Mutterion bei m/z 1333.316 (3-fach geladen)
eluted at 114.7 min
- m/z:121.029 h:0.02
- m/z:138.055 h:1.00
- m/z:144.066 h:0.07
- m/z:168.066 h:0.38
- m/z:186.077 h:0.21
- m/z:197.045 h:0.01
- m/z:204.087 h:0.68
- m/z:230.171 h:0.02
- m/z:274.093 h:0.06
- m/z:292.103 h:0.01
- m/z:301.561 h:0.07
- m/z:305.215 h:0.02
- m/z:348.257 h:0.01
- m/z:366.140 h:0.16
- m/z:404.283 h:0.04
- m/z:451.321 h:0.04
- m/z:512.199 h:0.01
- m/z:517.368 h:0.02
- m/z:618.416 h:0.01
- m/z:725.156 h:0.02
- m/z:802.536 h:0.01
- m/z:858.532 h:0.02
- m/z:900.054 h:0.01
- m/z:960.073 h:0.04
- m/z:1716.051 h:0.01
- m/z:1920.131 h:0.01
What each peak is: 451.321: y1 +K[TMTpro] | 404.283: b1 +[TMTpro]-V | 517.368: b2 +L | 618.416: b3 +T | 802.536: b5 +LA | 138.055: HexNAc fragment oxonium | 144.066: HexNAc fragment oxonium | 168.066: HexNAc-2H2O oxonium | 186.077: HexNAc-H2O oxonium | 204.087: HexNAc oxonium | 366.140: HexHexNAc oxonium | 512.199: HexHexNAcFuc oxonium | 858.532: Y0++ | 960.073: Y1++ | 1716.051: Y0 | 305.215: tag ion
Sequences that fit: {"[TMTpro]-VLTLANFTTK[TMTpro] carrying about 2280 Da of N-glycan of unsettled composition, taking the precursor as the M+2 isotope peak": "90%"}
Precursor neutral mass: 3996.926 Da

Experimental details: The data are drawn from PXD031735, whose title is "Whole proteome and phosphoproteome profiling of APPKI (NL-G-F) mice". The sample is from Mus musculus. Brains lysed, digested, labeled with 16 TMT tags and pooled; basic pH RP fractionation, 95% phosphopeptide enrichment and 5% whole proteome; nano-LC 2.5 h (proteome) or 4 h (phospho) gradient on Q Exactive HF. Conditions of this sample: material: brain. Digestion was done with trypsin. Instrument: Q Exactive HF, HCD.